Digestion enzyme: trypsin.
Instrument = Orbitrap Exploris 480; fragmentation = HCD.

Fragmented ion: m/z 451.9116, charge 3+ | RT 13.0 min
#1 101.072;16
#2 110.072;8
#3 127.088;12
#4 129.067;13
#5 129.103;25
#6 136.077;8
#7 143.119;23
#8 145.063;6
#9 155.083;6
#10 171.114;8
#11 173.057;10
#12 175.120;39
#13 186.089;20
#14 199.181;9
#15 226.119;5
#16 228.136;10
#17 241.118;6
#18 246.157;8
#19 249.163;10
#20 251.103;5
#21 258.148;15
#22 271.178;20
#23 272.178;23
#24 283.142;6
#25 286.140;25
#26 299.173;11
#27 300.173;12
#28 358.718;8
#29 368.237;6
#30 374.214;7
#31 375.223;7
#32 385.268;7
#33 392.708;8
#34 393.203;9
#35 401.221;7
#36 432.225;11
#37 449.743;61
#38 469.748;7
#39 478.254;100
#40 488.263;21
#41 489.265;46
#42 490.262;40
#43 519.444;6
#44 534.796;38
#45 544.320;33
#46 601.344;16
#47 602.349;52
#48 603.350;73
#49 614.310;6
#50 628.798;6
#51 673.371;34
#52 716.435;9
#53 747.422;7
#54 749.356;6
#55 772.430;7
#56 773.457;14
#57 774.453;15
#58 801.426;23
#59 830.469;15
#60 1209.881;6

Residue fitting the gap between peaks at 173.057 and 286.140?
Observed difference: 113.083. Matching residue: leucine or isoleucine (L/I). Residue mass: 113.084.

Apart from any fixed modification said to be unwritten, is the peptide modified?
Nope.

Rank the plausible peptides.
DGLLGPQEGSKPR
Probability: 99%

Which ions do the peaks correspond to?
101.07 immonium Q | 145.06 a2 | 173.06 b2 | 175.12 y1 | 258.15 a3 | 283.14 int GPQ | 286.14 b3 | 392.71 y7-17^2+ | 401.22 y7^2+ | 449.74 y8^2+ | 469.75 y9-17^2+ | 478.25 y9^2+ | 534.80 y10^2+ | 544.32 y5 | 673.37 y6 | 801.43 y7

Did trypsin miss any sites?
Count: 0.

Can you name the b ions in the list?
b2 and b3.

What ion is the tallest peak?
The ion observed at m/z 478.254 is y9^2+. It represents the last 9 residues (GPQEGSKPR), charge 2+.